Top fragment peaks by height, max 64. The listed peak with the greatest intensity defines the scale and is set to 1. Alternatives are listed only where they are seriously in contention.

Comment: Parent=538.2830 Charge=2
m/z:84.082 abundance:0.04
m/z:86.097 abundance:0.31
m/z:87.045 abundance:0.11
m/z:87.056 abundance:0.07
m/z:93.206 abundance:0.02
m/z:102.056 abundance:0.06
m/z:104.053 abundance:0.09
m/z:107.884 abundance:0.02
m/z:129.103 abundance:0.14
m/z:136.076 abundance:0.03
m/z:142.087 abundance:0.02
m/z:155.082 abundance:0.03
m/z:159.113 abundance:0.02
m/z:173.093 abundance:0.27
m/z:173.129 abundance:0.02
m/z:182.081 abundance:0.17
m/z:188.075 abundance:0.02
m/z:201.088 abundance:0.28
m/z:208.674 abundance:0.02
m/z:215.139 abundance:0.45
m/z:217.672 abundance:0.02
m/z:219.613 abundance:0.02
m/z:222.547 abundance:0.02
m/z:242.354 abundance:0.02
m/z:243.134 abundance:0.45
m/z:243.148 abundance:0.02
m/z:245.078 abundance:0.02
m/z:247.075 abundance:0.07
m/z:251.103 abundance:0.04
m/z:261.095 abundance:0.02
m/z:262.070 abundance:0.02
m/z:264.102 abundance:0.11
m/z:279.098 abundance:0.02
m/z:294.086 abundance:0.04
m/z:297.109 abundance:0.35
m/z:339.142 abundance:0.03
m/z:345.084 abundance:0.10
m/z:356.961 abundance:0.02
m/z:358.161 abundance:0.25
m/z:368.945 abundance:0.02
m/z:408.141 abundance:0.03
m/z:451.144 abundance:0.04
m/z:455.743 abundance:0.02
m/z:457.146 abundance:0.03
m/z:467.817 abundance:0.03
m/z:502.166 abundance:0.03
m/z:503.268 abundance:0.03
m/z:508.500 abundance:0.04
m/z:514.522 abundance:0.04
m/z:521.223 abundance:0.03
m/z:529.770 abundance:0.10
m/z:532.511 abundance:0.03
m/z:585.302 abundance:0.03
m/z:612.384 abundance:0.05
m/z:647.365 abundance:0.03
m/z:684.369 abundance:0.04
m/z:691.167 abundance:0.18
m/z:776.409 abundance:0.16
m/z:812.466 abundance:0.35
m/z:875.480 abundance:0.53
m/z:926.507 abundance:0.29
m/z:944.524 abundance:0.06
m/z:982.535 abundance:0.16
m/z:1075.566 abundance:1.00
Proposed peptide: AEVERVKNM - very high, 99%
Chemical formula: C44H78N14O15S | Calculated monoisotopic mass: 1074.5492 Da | Mass error: +2.1 ppm | Bond coverage: 7 of 8 | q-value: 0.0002 | Observed mass: 1074.551 Da | Order taken from the database: A1-E2
Peak annotations: imm. K-NH3 84.082; imm. N 87.056; imm. E 102.056; imm. M 104.053; a2 173.093; b2 201.088; y2-NH3 247.075; y2 264.102; internal-EVE 358.161; precursor-NH3++ 529.770; b5 585.302; y5 647.365; b6 684.369; y6 776.409; b7 812.466; y7 875.480; b8 926.507; precursor 1075.566

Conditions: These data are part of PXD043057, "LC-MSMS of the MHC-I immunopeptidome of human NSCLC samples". Derived from Homo sapiens. Sample conditions: material: lung tumor tissue; clinical group: non-small cell lung carcinoma; extract: MHC class I immunoprecipitation (W6/32), eluted peptides. Keep in mind that nobody digested this sample with a protease before measuring it. What were the spectra measured on? orbitrap.